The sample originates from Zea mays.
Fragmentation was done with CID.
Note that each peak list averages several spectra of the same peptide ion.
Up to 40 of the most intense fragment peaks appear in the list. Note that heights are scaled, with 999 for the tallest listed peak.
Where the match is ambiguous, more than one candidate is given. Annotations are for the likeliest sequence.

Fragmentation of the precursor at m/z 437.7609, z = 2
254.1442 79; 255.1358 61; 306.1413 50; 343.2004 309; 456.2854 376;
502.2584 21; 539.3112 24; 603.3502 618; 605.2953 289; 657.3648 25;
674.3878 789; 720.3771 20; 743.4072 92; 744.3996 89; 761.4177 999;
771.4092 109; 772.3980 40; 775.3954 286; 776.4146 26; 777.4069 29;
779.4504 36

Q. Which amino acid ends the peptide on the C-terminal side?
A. R, arginine.

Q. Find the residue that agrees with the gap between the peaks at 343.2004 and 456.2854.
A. It works out to 113.0850, which fits leucine or isoleucine (L/I) (residue mass 113.0841).

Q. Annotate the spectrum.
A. 343.2004 = y(3) +APR | 456.2854 = y(4) +L | 674.3878 = y(6) +AF | 761.4177 = y(7) +S | 657.3648 = y(6)-NH3 | 743.4072 = y(7)-H2O | 254.1442 = b(3)-H2O | 306.1413 = SAF internal | 744.3996 = y(7)-H2O isotope

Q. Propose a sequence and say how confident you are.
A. LSAFLAPR (near certain, 99%)